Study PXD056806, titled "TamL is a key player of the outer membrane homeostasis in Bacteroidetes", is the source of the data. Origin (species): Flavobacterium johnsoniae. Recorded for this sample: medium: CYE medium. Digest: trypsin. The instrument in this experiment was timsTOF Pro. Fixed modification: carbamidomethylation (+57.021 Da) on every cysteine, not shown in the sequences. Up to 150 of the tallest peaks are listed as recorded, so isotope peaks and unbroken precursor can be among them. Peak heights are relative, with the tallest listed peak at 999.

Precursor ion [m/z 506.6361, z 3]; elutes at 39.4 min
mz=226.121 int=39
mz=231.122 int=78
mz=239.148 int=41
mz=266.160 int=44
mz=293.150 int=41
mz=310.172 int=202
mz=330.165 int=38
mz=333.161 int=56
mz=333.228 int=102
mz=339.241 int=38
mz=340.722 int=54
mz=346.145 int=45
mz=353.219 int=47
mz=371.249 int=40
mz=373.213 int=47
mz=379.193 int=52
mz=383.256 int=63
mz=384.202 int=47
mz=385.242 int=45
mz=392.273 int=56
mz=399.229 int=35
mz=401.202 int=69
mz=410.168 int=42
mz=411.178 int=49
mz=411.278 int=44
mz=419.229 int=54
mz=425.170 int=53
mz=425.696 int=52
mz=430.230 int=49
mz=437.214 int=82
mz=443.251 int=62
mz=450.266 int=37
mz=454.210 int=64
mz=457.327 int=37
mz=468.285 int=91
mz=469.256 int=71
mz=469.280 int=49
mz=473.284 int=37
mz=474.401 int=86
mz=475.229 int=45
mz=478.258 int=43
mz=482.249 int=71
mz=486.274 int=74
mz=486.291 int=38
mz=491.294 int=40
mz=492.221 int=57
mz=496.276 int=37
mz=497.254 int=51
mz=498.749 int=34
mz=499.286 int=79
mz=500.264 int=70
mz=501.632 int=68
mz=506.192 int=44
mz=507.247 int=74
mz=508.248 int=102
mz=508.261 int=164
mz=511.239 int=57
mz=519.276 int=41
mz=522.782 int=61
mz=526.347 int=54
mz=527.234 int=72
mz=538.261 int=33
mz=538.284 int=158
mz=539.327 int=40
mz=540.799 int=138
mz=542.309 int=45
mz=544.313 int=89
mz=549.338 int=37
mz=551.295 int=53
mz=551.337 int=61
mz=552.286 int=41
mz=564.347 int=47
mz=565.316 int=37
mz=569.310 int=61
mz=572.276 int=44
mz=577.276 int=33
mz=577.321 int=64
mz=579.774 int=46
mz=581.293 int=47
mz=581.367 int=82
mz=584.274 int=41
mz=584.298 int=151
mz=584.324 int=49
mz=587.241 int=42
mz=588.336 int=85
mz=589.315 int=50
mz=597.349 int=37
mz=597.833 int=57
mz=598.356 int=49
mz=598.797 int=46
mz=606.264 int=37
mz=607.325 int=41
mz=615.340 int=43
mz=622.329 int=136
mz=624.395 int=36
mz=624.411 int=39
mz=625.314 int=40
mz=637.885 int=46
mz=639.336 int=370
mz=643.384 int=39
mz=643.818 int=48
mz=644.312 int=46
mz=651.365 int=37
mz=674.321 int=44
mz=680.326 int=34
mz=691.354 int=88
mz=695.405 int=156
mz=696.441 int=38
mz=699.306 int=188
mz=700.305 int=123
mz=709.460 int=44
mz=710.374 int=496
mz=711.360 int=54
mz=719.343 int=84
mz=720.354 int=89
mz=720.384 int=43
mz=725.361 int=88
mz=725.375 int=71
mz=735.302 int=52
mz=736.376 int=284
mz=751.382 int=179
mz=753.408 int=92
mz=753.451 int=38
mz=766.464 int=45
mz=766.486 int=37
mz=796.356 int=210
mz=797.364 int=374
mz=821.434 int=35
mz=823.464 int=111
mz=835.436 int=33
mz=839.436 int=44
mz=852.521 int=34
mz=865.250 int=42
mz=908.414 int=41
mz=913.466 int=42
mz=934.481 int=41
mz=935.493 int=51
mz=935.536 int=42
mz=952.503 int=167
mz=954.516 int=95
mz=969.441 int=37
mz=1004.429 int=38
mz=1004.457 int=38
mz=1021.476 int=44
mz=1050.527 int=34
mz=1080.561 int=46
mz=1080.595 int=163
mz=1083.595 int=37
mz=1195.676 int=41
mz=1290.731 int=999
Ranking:
1. KVPLKEIATVEYK: confident, 99%
PTMs: none; Formula: C71H120N16O20; Theoretical neutral mass: 1516.8865 Da; Precursor mass error: -0.0 ppm
Interpreted peaks: 293.150 [y(2)-NH3], 310.172 [y(2)], 330.165 [internal TVE], 339.241 [internal PLK], 385.242 [internal IATV], 401.202 [internal ATVE], 468.285 [internal PLKE], 538.284 [y(4)], 540.799 [y(9) 2+], 581.367 [internal PLKEI], 588.336 [y(10)-H2O 2+], 597.349 [y(10) 2+], 639.336 [y(5)], 695.405 [y(12) 2+], 710.374 [y(6)], 823.464 [y(7)], 934.481 [y(8)-H2O], 952.503 [y(8)], 1080.595 [y(9)], 1290.731 [y(11)]